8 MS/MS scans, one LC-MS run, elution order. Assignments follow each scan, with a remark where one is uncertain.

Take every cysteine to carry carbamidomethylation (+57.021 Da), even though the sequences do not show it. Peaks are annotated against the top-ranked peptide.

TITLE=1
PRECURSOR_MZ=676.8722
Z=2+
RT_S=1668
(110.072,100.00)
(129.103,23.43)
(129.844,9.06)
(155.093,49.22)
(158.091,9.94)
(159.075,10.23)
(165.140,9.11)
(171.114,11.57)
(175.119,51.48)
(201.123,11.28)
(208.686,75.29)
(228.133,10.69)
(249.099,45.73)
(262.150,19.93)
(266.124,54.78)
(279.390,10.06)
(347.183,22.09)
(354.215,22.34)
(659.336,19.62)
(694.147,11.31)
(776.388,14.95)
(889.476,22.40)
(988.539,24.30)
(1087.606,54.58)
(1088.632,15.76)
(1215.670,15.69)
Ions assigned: 175.119 [y1 +R], 262.150 [y2 +S], 776.388 [y7], 889.476 [y8 +I], 988.539 [y9 +V], 1087.606 [y10 +V], 1215.670 [y11 +Q], 266.124 [b2 +HQ], 158.091 [y1-NH3], 249.099 [b2-NH3], 347.183 [b3-H2O], 201.123 [int(SI)], 228.133 [int(QV)], 110.072 [imm. H]
Candidate sequences:
1. HQVVIANSIESR 99%
Monoisotopic mass: 1351.7208 Da; Intensity explained: 63%; Taxon: Felis catus; Order taken from the database: A6-E10

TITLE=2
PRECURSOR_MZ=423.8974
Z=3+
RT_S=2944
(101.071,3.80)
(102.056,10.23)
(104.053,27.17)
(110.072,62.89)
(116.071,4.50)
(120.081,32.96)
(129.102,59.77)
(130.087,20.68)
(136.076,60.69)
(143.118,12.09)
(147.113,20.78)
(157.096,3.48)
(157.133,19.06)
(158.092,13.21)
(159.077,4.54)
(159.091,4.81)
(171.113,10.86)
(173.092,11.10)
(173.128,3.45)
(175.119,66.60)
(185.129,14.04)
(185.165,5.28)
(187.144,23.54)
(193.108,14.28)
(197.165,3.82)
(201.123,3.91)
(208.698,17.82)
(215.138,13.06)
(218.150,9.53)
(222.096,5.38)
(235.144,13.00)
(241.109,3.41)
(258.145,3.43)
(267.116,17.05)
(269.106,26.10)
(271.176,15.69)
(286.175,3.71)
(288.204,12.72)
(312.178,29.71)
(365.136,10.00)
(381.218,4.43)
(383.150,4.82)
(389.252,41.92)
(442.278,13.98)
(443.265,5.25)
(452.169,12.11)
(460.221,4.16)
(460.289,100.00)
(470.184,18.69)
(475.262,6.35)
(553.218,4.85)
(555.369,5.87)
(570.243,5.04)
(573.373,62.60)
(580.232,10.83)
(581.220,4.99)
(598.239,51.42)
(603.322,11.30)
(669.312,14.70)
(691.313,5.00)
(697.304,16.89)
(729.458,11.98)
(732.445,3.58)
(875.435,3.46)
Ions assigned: 175.119 [y1 +R], 288.204 [y2 +L], 389.252 [y3 +T], 460.289 [y4 +A], 573.373 [y5 +L], 729.458 [y7 +GV], 269.106 [b2 +HM], 383.150 [b3 +N], 470.184 [b4 +S], 598.239 [b6 +AG], 697.304 [b7 +V], 158.092 [y1-NH3], 271.176 [y2-NH3], 442.278 [y4-H2O], 443.265 [y4-NH3], 555.369 [y5-H2O], 365.136 [b3-H2O], 452.169 [b4-H2O], 580.232 [b6-H2O], 581.220 [b6-NH3], 241.109 [a2], 570.243 [a6], 669.312 [a7], 129.102 [int(GV-CO)], 157.096 [int(GV)], 157.133 [int(LA-CO)], 159.077 [int(SA)], 173.092 [int(AT)], 185.129 [int(LA)], 187.144 [int(TL-CO)], 215.138 [int(TL)], 286.175 [int(LAT)], 104.053 [imm. M], 110.072 [imm. H]
Candidate sequences:
1. HMNSAGVLATLR 99%
Monoisotopic mass: 1268.6659 Da; Intensity explained: 69%; Taxon: Felis catus; Order taken from the database: H1-M2

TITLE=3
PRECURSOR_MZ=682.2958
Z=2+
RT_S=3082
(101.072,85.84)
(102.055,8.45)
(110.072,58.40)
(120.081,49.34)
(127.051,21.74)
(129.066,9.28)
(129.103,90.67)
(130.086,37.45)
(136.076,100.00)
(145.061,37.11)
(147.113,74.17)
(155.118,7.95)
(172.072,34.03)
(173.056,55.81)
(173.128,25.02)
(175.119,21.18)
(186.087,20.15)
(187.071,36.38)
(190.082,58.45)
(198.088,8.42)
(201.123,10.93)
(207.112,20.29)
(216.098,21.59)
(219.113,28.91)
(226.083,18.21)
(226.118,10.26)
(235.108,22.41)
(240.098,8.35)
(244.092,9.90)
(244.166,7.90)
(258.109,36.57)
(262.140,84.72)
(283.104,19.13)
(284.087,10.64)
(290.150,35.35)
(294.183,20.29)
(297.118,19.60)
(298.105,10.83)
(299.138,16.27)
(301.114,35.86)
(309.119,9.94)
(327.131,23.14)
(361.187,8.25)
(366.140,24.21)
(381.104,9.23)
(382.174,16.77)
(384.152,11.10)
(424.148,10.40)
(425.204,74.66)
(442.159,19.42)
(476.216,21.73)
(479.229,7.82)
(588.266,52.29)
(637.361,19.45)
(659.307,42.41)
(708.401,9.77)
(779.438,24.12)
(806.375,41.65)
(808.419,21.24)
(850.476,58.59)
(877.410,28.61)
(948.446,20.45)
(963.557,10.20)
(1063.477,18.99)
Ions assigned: 147.113 [y1 +K], 262.140 [y2 +D], 425.204 [y3 +Y], 588.266 [y4 +Y], 659.307 [y5 +A], 806.375 [y6 +F], 877.410 [y7 +A], 948.446 [y8 +A], 1063.477 [y9 +D], 173.056 [b2 +DG], 301.114 [b3 +Q], 129.103 [y1-H2O], 130.086 [y1-NH3], 283.104 [b3-H2O], 284.087 [b3-NH3], 145.061 [a2], 186.087 [int(GQ)], 187.071 [int(DA)], 207.112 [int(AY-CO)], 216.098 [int(QD-CO)], 219.113 [int(AF)], 235.108 [int(AY)], 244.092 [int(QD)], 258.109 [int(DAA)], 290.150 [int(AAF)], 361.187 [int(AAFA)], 382.174 [int(FAY)], 442.159 [int(YYD)], 101.072 [imm. Q], 120.081 [imm. F], 136.076 [imm. Y]
Candidate sequences:
1. DGQDAAFAYYDK 99%
Monoisotopic mass: 1362.5728 Da; Intensity explained: 66%; Taxon: Felis catus; Order taken from the database: D1-G2

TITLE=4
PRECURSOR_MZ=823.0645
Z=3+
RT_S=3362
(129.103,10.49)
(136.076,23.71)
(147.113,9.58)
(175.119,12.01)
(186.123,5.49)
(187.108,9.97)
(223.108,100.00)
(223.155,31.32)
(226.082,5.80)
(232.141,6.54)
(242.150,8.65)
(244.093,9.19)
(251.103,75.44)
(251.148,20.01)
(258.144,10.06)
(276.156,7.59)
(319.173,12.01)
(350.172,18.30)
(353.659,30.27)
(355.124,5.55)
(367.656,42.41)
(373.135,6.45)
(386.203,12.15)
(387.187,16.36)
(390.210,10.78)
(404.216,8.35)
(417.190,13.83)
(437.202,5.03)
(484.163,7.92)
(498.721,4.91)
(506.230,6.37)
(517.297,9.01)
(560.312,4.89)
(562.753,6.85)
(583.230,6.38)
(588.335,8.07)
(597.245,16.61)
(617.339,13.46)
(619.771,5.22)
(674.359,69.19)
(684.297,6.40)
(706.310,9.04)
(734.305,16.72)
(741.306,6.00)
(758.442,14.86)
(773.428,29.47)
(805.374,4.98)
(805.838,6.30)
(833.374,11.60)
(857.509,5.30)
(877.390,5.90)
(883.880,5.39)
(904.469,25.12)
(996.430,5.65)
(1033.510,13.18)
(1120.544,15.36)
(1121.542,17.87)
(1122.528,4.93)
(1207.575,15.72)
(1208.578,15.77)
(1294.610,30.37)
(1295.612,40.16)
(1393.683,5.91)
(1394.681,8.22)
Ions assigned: 147.113 [y1 +K], 276.156 [y2 +E], 404.216 [y3 +Q], 517.297 [y4 +I], 588.335 [y5 +A], 758.442 [y7 +GL], 857.509 [y8 +V], 251.148 [b2 +HI], 597.245 [b5 +DCA], 734.305 [b6 +H], 367.656 [b6++], 833.374 [b7 +V], 417.190 [b7++], 996.430 [b8 +Y], 498.721 [b8++], 562.753 [b9++ +Q], 619.771 [b10++ +N], 684.297 [b11++ +E], 741.306 [b12++ +N], 805.838 [b13++ +E], 883.880 [b15++ +VG], 129.103 [y1-H2O], 258.144 [y2-H2O], 386.203 [y3-H2O], 387.187 [y3-NH3], 223.155 [a2], 706.310 [a6], 805.374 [a7], 242.150 [int(GLA)], 355.124 [int(ENE-H2O)], 373.135 [int(ENE)], 484.163 [int(DCAH)], 136.076 [imm. Y]
Candidate sequences:
1. HIDCAHVYQNENEVGLAIQEK 99%
Monoisotopic mass: 2466.1598 Da; Intensity explained: 37%; Taxon: Felis catus; Order taken from the database: H1-I2, D3-A5
Probably co-isolated: SYVSSSEMVGGGLASGR/2 at m/z 822.39, with 175.119 [y1], 232.141 [y2], 251.103 [b2], 319.173 [y3], 350.172 [b3], 390.210 [y4], 437.202 [b4], 560.312 [y6], 617.339 [y7], 674.359 [y8], 773.428 [y9], 904.469 [y10], 1033.510 [y11], 1120.544 [y12], 1207.575 [y13], 1294.610 [y14], 1393.683 [y15]

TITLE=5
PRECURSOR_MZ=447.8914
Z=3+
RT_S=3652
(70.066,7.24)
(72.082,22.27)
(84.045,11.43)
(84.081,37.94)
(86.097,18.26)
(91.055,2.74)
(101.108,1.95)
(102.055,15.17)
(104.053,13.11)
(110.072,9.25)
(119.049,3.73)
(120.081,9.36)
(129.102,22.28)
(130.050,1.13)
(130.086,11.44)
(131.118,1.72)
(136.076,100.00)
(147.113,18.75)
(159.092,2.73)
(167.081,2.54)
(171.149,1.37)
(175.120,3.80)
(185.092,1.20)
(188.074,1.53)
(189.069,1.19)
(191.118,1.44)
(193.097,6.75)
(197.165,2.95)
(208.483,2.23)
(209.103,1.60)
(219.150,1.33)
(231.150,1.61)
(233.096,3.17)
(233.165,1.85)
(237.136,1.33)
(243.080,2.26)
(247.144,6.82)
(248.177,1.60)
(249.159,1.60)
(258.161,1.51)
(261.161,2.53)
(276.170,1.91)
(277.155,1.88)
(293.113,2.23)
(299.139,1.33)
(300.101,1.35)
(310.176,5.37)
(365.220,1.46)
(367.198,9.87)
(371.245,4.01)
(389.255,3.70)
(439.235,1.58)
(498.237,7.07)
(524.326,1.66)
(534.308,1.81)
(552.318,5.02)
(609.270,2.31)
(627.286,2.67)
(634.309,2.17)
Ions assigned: 147.113 [y1 +K], 310.176 [y2 +Y], 367.198 [y3 +G], 498.237 [y4 +M], 627.286 [y5 +E], 276.170 [b2 +KF], 389.255 [b3 +L], 552.318 [b4 +Y], 129.102 [y1-H2O], 130.086 [y1-NH3], 609.270 [y5-H2O], 258.161 [b2-H2O], 371.245 [b3-H2O], 534.308 [b4-H2O], 101.108 [a1], 248.177 [a2], 524.326 [a4], 189.069 [int(MG)], 233.165 [int(FL-CO)], 249.159 [int(LY-CO)], 261.161 [int(FL)], 277.155 [int(LY)], 293.113 [int(YE)], 84.045 [imm. E-H2O], 84.081 [imm. K-NH3], 86.097 [imm. L/I], 102.055 [imm. E], 104.053 [imm. M], 120.081 [imm. F], 136.076 [imm. Y]
Candidate sequences:
1. KFLYYEMGYK 99%
Monoisotopic mass: 1340.6475 Da; Intensity explained: 76%; Taxon: Felis catus; Order taken from the database: K1-F2

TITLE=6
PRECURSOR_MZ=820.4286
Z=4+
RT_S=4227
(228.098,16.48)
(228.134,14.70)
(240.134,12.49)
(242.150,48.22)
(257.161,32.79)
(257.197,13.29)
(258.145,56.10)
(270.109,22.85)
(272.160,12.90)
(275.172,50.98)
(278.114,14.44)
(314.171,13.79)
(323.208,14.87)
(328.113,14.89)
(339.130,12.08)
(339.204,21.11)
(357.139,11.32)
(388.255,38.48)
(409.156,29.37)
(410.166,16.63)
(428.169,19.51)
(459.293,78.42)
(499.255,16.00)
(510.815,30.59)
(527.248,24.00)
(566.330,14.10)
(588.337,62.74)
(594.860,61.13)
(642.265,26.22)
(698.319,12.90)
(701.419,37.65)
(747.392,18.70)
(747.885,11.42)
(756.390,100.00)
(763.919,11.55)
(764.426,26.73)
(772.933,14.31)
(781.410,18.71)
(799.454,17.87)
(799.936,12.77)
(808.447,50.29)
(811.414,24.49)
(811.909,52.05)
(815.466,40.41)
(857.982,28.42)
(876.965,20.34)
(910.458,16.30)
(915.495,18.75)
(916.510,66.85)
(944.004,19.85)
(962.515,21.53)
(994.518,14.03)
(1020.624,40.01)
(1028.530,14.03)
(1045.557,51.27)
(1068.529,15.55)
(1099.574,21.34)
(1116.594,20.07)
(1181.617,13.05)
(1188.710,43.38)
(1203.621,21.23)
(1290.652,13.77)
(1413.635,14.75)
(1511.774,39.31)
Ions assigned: 275.172 [y2 +QK], 962.515 [y8], 1099.574 [y9 +H], 1511.774 [y13], 756.390 [y13++], 876.965 [y15++ +IQ], 781.410 [b7], 1413.635 [b13], 257.161 [y2-H2O], 258.145 [y2-NH3], 747.392 [y13-H2O++], 747.885 [y13-NH3++], 328.113 [b3-H2O], 698.319 [b13-H2O++], 811.414 [b15-H2O++], 272.160 [int(TGI)], 323.208 [int(PPK)], 339.204 [int(IQP)]
Candidate sequences:
1. ESEPPKLTDEETGIIQPSVEHTLSKEEQK 90%
Monoisotopic mass: 3277.6202 Da; Intensity explained: 29%; Taxon: Felis catus; Order taken from the database: E1-L7, T8-G13, I15-Q16, P17-E20, T22-E27, Q28-K29

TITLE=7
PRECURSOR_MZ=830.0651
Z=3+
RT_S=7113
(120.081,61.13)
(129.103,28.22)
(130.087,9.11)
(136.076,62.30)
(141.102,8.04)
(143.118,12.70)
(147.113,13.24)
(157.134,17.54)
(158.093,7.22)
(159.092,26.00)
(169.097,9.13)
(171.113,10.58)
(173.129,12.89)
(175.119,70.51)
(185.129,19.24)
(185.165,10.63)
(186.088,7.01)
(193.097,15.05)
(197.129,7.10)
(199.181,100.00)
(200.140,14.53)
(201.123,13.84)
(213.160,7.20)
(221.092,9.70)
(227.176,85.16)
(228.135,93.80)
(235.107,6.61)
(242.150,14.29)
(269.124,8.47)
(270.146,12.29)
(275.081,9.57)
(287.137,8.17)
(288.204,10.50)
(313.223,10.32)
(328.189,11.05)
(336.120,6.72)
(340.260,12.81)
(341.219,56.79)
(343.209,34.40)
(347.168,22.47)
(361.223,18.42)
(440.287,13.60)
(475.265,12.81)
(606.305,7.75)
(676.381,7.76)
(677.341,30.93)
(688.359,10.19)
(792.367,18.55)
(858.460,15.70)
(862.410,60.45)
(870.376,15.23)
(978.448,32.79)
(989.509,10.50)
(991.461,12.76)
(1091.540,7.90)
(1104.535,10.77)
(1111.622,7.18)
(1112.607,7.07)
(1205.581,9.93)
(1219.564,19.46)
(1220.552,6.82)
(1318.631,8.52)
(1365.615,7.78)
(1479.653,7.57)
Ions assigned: 175.119 [y1 +R], 688.359 [y6], 858.460 [y8 +GL], 989.509 [y9 +M], 870.376 [b7], 158.093 [y1-NH3], 1205.581 [y11-H2O], 120.081 [imm. F], 159.092 [imm. W]
Candidate sequences:
1. HQDVFDQPALNSFMGLGQAAWR 60%

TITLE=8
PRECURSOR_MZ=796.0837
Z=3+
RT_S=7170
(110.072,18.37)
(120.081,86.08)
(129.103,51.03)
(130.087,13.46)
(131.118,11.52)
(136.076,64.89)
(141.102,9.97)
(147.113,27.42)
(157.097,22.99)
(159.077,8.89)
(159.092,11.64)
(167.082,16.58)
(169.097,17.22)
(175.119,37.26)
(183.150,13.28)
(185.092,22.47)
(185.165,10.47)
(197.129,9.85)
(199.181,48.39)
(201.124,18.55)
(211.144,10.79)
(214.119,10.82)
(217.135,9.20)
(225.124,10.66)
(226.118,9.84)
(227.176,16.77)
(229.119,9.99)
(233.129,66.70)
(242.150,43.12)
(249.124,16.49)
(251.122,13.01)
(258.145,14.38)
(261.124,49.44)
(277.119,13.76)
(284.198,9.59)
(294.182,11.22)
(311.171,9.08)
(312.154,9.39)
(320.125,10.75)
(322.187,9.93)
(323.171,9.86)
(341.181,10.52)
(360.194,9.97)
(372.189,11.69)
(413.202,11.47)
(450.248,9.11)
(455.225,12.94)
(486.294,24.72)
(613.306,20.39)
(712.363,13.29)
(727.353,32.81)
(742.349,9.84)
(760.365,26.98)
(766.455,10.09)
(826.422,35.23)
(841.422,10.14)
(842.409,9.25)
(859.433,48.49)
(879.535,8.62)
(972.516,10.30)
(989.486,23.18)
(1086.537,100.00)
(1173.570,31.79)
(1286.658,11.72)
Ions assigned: 175.119 [y1 +R], 322.187 [y2 +F], 450.248 [y3 +Q], 613.306 [y4 +Y], 727.353 [y5 +N], 826.422 [y6 +V], 989.486 [y7 +Y], 1086.537 [y8 +P], 1173.570 [y9 +S], 1286.658 [y10 +L], 760.365 [b8], 859.433 [b9 +V], 972.516 [b10 +L], 742.349 [b8-H2O], 841.422 [b9-H2O], 842.409 [b9-NH3], 217.135 [a2], 157.097 [int(SP-CO)], 159.077 [int(SA)], 167.082 [int(SP-H2O)], 185.092 [int(SP)], 201.124 [int(LS)], 214.119 [int(VN)], 233.129 [int(PY-CO)], 242.150 [int(LQ)], 258.145 [int(SAV)], 261.124 [int(PY)], 284.198 [int(AVL)], 341.181 [int(PGSV)], 360.194 [int(PYV)], 372.189 [int(VNSA)], 455.225 [int(PGSVN)], 120.081 [imm. F], 136.076 [imm. Y]
Candidate sequences:
1. FPGSVNSAVLQLSPYVNYQFR 99%
Monoisotopic mass: 2385.2117 Da; Intensity explained: 66%; Taxon: Felis catus; Order taken from the database: F1-A8

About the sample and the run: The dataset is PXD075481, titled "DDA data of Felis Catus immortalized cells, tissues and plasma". Sample: Felis catus. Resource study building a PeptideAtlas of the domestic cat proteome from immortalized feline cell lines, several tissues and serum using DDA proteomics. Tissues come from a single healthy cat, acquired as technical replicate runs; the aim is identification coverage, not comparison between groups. Sample conditions: material: brain tissue; health: healthy. Protein cleavage by trypsin. The instrument was Q Exactive HF, and the fragmentation method was HCD.